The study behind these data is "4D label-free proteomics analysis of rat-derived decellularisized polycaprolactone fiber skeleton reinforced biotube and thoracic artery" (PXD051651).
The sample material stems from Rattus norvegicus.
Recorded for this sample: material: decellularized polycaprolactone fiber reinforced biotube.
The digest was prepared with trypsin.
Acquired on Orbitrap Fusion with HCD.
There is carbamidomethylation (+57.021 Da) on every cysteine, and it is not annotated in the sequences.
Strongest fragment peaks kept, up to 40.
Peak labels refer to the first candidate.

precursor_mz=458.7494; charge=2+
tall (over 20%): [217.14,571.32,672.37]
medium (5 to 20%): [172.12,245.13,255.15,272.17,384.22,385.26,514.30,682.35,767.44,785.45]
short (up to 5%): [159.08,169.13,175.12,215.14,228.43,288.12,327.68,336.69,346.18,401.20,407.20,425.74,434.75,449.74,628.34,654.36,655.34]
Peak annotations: 175.12 is y1, 272.17 is y2, 385.26 is y3, 514.30 is y4, 571.32 is y5, 672.37 is y6, 336.69 is y6^2+, 785.45 is y7, 245.13 is b2, 346.18 is b3, 255.15 is y2-NH3, 654.36 is y6-H2O, 655.34 is y6-NH3, 327.68 is y6-H2O^2+, 767.44 is y7-H2O, 384.22 is y7-H2O^2+, 217.14 is a2, 449.74 is parent-H2O^2+, 159.08 is internal TG, 215.14 is internal LT, 288.12 is internal TGE, 401.20 is internal LTGE
Peptide call: MLTGEIPR
Est. probability: 0.99
Mods: none; Formula: C39H69N11O12S; Monoisotopic mass: 915.4848 Da; Error: -0.6 ppm; Explained intensity: 91%; Backbone bonds with an ion: 7 of 7; Measured neutral mass: 915.484 Da; Specificity: one end was not made by the enzyme